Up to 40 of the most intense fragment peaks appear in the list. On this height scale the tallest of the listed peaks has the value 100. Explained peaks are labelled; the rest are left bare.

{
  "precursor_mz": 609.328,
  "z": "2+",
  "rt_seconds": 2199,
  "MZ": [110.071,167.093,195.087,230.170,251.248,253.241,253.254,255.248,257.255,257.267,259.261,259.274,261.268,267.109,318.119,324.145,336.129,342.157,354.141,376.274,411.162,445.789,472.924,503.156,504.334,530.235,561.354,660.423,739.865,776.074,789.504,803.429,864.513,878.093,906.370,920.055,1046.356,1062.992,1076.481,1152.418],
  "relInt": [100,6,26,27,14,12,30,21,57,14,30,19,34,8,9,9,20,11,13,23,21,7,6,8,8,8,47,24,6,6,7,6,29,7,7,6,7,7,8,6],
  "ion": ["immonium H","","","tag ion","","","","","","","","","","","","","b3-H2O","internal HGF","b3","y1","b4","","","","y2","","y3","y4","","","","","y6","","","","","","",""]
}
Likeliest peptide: SEHGFVGQK[+229.1629]
Confidence in the match: 99%
Runners-up: none in contention
PTMs: a TMT 6/10/11-plex tag on K9
Molecular formula: C51[13C]4H85N14[15N]O16
Calculated monoisotopic mass: 1216.6403 Da
Backbone bonds with an ion: 6 of 8
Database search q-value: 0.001
Precursor neutral mass: 1216.641 Da
Residues the ladder does not order: S1-H3

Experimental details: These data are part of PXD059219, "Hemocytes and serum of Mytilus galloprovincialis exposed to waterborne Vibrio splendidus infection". Sampled organism(s): Mytilus galloprovincialis. Mediterranean mussels were challenged with waterborne Vibrio splendidus for 24 hours and hemolymph proteomes were compared with unchallenged controls. Hemocytes and serum were analysed separately, each as a TMT 10-plex of 5 control and 5 infected pools, fractionated into 8 high-pH fractions. Conditions of this sample: run type: fraction series; material: hemocytes; tmt mix: 5 control and 5 Vibrio splendidus infected pools; fraction: high pH fraction 3. The protein sample was treated with trypsin for digestion. MS/MS acquired on LTQ Orbitrap Elite.